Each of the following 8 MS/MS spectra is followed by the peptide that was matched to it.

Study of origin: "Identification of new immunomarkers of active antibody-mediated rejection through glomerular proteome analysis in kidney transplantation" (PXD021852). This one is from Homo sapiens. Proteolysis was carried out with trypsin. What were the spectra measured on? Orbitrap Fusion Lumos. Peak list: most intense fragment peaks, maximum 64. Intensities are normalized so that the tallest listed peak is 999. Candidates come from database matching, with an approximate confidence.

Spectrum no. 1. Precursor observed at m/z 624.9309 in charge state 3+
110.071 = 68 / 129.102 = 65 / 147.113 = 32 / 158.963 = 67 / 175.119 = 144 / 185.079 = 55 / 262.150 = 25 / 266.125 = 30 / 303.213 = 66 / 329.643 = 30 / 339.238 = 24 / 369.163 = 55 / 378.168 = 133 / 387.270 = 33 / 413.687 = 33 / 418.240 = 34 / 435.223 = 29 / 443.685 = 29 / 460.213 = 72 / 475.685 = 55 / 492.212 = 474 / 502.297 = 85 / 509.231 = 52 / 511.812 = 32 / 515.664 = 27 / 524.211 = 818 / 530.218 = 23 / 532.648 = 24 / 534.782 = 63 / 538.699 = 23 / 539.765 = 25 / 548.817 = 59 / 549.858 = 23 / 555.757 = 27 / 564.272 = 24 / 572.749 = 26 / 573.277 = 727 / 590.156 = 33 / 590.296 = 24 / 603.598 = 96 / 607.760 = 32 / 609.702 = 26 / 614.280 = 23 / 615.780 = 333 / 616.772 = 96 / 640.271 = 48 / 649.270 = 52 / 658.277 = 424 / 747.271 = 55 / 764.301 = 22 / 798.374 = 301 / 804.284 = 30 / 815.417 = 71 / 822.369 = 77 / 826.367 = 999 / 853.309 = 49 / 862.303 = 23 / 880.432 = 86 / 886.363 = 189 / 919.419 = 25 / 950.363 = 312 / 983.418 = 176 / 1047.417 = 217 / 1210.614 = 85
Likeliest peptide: ERDEAGPAPPC[Carbamidomethyl]M[Oxidation]M[Oxidation]HSR 99%
Matched peaks: 175.119 y1+; 262.150 y2+; 853.309 y6+; 950.363 y7+; 475.685 y7++; 1047.417 y8+; 524.211 y8++; 530.218 b4+; 658.277 b6+; 329.643 b6++; 378.168 b7++; 826.367 b8+; 413.687 b8++; 886.363 y7-CH4SO+; 443.685 y7-CH4SO++; 983.418 y8-CH4SO+; 492.212 y8-CH4SO++; 640.271 b6-H2O+; 369.163 b7-H2O++; 798.374 a8+; 603.598 prec-CH4SO+++; 110.071 imm. H

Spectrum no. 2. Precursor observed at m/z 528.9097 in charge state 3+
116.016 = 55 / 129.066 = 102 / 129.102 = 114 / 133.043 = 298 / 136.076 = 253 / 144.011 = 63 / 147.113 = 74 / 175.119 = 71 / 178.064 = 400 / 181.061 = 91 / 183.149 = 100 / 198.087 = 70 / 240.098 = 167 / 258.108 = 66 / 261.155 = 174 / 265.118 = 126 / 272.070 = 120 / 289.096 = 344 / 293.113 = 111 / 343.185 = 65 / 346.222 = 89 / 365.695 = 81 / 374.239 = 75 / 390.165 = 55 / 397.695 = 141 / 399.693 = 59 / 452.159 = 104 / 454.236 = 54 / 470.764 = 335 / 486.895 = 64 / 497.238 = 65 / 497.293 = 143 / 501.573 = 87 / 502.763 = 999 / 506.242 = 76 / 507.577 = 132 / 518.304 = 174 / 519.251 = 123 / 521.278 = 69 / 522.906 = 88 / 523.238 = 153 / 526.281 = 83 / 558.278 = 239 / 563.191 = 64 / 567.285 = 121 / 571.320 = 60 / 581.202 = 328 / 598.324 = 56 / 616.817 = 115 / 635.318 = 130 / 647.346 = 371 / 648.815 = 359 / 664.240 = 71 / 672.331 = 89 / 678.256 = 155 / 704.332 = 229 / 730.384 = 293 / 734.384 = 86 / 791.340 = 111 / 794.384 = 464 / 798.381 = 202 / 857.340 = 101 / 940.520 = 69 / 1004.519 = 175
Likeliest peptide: C[Carbamidomethyl]QYEPIM[Oxidation]ETNRK 99%
Matched peaks: 147.113 y1+; 518.304 y4+; 647.346 y5+; 794.384 y6+; 397.695 y6++; 454.236 y7++; 1004.519 y8+; 502.763 y8++; 567.285 y9++; 648.815 y10++; 289.096 b2+; 452.159 b3+; 581.202 b4+; 678.256 b5+; 791.340 b6+; 129.102 y1-H2O+; 730.384 y6-CH4SO+; 365.695 y6-CH4SO++; 940.520 y8-CH4SO+; 470.764 y8-CH4SO++; 558.278 y9-H2O++; 616.817 y10-CH4SO++; 704.332 y11-NH3++; 272.070 b2-NH3+; 563.191 b4-H2O+; 133.043 a1+; 507.577 prec-CH4SO+++; 522.906 prec-H2O+++; 523.238 prec-NH3+++; 265.118 internal YE-CO; 293.113 internal YE; 390.165 internal YEP; 136.076 imm. Y

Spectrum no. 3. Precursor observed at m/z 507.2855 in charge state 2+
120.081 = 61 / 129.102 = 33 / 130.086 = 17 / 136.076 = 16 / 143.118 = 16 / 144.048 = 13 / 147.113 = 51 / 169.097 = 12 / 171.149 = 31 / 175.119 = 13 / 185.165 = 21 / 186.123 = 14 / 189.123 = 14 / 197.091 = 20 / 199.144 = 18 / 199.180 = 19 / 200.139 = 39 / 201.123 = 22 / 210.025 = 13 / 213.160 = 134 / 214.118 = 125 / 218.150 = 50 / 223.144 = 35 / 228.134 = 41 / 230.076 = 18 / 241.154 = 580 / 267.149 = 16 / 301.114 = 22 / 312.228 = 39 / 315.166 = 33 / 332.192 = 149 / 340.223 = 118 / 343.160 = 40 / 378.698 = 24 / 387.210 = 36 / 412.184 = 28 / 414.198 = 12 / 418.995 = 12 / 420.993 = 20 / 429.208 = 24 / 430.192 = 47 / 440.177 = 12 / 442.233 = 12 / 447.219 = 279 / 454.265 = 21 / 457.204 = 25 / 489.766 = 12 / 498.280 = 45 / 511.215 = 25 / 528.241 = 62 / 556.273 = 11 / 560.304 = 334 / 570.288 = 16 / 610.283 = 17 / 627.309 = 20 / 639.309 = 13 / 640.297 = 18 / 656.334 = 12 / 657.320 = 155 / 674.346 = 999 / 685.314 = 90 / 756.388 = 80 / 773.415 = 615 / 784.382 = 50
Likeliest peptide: INSAPSSPIK 90%
Matched peaks: 147.113 y1+; 228.134 b2+; 315.166 b3+; 570.288 b6+; 657.320 b7+; 129.102 y1-H2O+; 130.086 y1-NH3+; 340.223 y3-NH3+; 442.233 y9-NH3++; 639.309 b7-H2O+; 640.297 b7-NH3+; 200.139 a2+; 498.280 prec-H2O++

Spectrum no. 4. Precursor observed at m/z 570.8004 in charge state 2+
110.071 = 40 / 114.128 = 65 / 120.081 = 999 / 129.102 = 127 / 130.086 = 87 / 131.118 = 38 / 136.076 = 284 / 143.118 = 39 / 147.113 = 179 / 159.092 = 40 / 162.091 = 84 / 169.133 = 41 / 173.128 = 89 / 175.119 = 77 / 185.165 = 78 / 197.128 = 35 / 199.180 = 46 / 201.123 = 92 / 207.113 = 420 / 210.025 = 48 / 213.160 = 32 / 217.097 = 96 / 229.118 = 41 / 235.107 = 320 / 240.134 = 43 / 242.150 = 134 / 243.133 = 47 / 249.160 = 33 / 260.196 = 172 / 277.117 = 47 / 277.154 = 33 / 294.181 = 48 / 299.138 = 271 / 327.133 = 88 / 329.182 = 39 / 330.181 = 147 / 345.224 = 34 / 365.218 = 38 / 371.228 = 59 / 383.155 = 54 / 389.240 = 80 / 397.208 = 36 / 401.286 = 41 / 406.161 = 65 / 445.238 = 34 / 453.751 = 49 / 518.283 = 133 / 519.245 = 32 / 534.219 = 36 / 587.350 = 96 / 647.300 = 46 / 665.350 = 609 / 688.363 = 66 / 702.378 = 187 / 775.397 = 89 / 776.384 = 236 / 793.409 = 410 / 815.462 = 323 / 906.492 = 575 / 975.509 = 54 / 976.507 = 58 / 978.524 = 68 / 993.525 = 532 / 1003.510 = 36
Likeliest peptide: FSLQFEELK 99%
Matched peaks: 147.113 y1+; 260.196 y2+; 389.240 y3+; 518.283 y4+; 665.350 y5+; 793.409 y6+; 397.208 y6++; 906.492 y7+; 453.751 y7++; 993.525 y8+; 235.107 b2+; 129.102 y1-H2O+; 130.086 y1-NH3+; 371.228 y3-H2O+; 775.397 y6-H2O+; 776.384 y6-NH3+; 445.238 y7-NH3++; 975.509 y8-H2O+; 976.507 y8-NH3+; 217.097 b2-H2O+; 330.181 b3-H2O+; 207.113 a2+; 173.128 internal SL-CO; 201.123 internal SL; 242.150 internal LQ; 243.133 internal EL; 277.117 internal FE; 329.182 internal SLQ; 406.161 internal FEE; 519.245 internal FEEL; 534.219 internal QFEE; 120.081 imm. F

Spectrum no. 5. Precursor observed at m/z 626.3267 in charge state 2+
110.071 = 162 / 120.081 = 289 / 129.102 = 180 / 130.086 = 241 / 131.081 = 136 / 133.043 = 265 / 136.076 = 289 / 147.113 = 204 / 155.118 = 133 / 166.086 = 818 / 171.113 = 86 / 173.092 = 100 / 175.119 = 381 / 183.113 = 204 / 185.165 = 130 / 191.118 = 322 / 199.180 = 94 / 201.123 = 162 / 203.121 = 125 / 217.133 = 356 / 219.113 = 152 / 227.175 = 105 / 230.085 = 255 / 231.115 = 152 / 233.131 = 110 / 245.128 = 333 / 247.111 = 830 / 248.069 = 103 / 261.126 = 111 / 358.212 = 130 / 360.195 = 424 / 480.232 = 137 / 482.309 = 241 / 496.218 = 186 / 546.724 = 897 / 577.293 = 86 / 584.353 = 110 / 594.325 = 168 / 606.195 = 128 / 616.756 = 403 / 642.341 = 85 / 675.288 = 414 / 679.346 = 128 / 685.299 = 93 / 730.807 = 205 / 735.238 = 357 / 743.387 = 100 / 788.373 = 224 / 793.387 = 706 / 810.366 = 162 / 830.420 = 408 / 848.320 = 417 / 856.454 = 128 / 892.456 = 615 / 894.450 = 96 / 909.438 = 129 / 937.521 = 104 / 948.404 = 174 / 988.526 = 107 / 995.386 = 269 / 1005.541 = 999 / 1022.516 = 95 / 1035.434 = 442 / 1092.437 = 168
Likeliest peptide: VM[Oxidation]LVNSMNTVK 99%
Matched peaks: 147.113 y1+; 679.346 y6+; 793.387 y7+; 892.456 y8+; 1005.541 y9+; 247.111 b2+; 360.195 b3+; 129.102 y1-H2O+; 130.086 y1-NH3+; 183.113 b2-CH4SO+; 219.113 a2+; 594.325 prec-CH4SO++

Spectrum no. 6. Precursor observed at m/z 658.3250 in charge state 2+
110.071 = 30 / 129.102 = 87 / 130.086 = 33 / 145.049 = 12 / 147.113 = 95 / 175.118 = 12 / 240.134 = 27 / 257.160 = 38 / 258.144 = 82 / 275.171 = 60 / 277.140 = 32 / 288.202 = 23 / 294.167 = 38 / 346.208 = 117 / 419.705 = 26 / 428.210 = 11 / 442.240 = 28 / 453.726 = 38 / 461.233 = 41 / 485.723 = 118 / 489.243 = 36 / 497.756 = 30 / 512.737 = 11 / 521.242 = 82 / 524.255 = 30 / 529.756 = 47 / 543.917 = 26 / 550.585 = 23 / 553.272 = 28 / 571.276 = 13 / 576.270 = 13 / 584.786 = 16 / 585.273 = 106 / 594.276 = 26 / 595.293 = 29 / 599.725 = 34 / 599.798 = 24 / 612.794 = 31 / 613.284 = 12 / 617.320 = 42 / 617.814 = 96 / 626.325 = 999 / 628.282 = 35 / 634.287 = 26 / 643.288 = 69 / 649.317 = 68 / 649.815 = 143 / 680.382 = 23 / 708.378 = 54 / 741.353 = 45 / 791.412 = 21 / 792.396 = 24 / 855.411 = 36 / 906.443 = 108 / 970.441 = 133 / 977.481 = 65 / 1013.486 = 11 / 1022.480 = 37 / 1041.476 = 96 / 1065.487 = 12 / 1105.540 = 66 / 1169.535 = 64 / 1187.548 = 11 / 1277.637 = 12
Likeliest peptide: HRTEALM[Oxidation]DAQK 99%
Matched peaks: 147.113 y1+; 275.171 y2+; 346.208 y3+; 461.233 y4+; 792.396 y7+; 1022.480 y9+; 294.167 b2+; 524.255 b4+; 595.293 b5+; 708.378 b6+; 855.411 b7+; 428.210 b7++; 970.441 b8+; 485.723 b8++; 1041.476 b9+; 521.242 b9++; 1169.535 b10+; 585.273 b10++; 129.102 y1-H2O+; 130.086 y1-NH3+; 257.160 y2-H2O+; 258.144 y2-NH3+; 277.140 b2-NH3+; 791.412 b7-CH4SO+; 906.443 b8-CH4SO+; 977.481 b9-CH4SO+; 1105.540 b10-CH4SO+; 576.270 b10-H2O++; 680.382 a6+; 1013.486 a9+; 626.325 prec-CH4SO++; 649.317 prec-H2O++; 649.815 prec-NH3++; 110.071 imm. H

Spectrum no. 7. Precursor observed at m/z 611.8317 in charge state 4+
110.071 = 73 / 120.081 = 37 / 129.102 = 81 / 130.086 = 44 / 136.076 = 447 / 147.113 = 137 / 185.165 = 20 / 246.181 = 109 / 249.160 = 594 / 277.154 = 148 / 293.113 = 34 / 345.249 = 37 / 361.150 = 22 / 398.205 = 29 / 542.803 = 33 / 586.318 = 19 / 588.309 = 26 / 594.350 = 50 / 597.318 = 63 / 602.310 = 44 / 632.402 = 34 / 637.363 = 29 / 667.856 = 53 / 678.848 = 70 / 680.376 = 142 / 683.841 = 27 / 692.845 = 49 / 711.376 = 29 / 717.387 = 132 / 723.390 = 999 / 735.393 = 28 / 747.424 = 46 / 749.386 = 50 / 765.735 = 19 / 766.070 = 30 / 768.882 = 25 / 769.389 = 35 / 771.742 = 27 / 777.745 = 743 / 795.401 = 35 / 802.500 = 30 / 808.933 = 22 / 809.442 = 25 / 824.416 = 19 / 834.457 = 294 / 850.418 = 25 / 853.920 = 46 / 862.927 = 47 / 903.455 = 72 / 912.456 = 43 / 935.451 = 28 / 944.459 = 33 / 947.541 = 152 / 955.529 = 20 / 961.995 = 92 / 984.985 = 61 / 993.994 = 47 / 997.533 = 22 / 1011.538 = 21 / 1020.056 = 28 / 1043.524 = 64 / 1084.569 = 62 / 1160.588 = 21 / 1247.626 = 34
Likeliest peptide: LYEEEIRVLQSHISDTSVVVK 99%
Matched peaks: 147.113 y1+; 246.181 y2+; 345.249 y3+; 632.402 y6+; 747.424 y7+; 834.457 y8+; 947.541 y9+; 542.803 y10++; 586.318 y11++; 594.350 y16+++; 637.363 y17+++; 1020.056 y18++; 680.376 y18+++; 723.390 y19+++; 777.745 y20+++; 277.154 b2+; 749.386 b12++; 129.102 y1-H2O+; 130.086 y1-NH3+; 1011.538 y18-NH3++; 249.160 a2+; 293.113 internal YE; 110.071 imm. H; 136.076 imm. Y

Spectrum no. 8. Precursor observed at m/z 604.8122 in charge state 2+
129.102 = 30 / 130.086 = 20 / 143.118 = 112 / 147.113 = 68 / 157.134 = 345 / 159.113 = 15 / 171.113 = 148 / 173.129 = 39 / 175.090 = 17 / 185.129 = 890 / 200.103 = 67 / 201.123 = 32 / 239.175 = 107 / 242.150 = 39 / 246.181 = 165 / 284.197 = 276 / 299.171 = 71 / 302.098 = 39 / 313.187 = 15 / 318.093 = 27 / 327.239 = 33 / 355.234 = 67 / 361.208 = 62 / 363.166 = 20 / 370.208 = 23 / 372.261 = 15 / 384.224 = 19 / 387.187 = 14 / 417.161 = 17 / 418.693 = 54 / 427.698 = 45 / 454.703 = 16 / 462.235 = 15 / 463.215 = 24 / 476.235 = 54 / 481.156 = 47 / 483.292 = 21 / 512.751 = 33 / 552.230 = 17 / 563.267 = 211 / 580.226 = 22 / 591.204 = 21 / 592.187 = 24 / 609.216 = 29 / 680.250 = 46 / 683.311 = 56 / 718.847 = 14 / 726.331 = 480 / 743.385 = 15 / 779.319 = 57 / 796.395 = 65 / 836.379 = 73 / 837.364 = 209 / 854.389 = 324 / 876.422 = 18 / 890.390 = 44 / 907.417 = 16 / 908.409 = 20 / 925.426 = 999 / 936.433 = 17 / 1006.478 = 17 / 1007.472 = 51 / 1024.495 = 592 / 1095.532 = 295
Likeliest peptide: IAVAQYSDDVK 99%
Matched peaks: 147.113 y1+; 246.181 y2+; 361.208 y3+; 476.235 y4+; 563.267 y5+; 726.331 y6+; 854.389 y7+; 427.698 y7++; 925.426 y8+; 463.215 y8++; 1024.495 y9+; 512.751 y9++; 1095.532 y10+; 185.129 b2+; 284.197 b3+; 355.234 b4+; 483.292 b5+; 129.102 y1-H2O+; 130.086 y1-NH3+; 836.379 y7-H2O+; 837.364 y7-NH3+; 418.693 y7-H2O++; 907.417 y8-H2O+; 454.703 y8-NH3++; 1006.478 y9-H2O+; 1007.472 y9-NH3+; 157.134 a2+; 327.239 a4+; 143.118 internal AV-CO; 171.113 internal AV; 200.103 internal AQ; 242.150 internal AVA; 299.171 internal VAQ; 318.093 internal SDD; 363.166 internal AQY; 370.208 internal AVAQ; 417.161 internal SDDV; 462.235 internal VAQY; 481.156 internal YSDD